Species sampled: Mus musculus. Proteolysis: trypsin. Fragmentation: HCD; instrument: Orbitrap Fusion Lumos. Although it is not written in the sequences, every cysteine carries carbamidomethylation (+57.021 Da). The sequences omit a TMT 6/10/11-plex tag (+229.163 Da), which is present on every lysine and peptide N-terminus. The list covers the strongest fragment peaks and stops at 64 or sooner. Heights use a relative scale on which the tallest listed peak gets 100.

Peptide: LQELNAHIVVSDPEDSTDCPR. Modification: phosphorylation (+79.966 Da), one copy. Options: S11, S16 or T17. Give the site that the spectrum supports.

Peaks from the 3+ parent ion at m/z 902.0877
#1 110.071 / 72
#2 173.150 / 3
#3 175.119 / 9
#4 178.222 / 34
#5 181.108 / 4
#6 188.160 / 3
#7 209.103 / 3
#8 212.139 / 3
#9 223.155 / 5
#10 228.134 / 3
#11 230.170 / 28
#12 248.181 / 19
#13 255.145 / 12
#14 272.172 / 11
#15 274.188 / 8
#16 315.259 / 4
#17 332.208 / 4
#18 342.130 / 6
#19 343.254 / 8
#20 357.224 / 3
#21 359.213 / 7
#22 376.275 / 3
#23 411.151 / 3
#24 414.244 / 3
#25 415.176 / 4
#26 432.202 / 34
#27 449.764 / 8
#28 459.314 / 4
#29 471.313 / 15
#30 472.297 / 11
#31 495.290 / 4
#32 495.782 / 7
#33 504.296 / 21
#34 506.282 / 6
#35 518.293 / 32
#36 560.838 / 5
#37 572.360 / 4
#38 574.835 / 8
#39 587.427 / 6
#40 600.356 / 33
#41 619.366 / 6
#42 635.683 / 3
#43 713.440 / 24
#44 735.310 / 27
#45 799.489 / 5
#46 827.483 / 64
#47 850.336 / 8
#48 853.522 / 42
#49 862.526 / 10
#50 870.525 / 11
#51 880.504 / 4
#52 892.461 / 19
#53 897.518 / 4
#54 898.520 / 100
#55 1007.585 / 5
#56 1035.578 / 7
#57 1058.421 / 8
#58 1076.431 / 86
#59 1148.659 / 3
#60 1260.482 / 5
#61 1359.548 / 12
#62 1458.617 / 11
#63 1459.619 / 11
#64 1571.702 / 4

S11 accounts for y6 at 735.310, y7 at 850.336 and y9 at 1076.431, which S16 cannot do. The modification must be on S11, not on T17, to fit y6 at 735.310, y7 at 850.336 and y9 at 1076.431. The position is S11, as in LQELNAHIVVS[+79.9663]DPEDSTDCPR.

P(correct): 99%
Fragment ions:
110.071	imm(H)
175.119	y1
181.108	int(AH-28)
209.103	int(AH)
228.134	int(LN)
230.170	intact tag
255.145	y2-17
272.172	y2
315.259	a1
342.130	int(DPE)
343.254	b1
415.176	y3-17
432.202	y3
471.313	b2
518.293	b7(2+)
572.360	a3
574.835	b8(2+)
600.356	b3
713.440	b4
735.310	y6
799.489	a5
827.483	b5
850.336	y7
870.525	a6
880.504	b6-18
898.520	b6
1007.585	a7
1035.578	b7
1058.421	y9-18
1076.431	y9
1148.659	b8
1260.482	y11-98
1359.548	y12-98
1458.617	y13-98
1459.619	y13-98+i
1571.702	y14-98